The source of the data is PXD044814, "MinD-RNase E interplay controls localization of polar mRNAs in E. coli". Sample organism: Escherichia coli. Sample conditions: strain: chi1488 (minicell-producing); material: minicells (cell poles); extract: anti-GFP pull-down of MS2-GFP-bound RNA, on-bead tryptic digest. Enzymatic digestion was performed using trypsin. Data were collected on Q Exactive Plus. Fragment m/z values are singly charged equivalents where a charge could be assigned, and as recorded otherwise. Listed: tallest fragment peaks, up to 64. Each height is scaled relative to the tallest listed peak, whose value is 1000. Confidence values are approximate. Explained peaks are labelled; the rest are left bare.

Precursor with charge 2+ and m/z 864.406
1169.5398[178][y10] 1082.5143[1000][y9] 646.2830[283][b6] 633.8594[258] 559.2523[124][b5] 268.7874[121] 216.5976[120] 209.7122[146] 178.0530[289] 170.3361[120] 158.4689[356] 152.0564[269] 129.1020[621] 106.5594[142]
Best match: (-17.03)-QGDFKSPEGFYSVQR - tentative
Observed mass: 1726.797 Da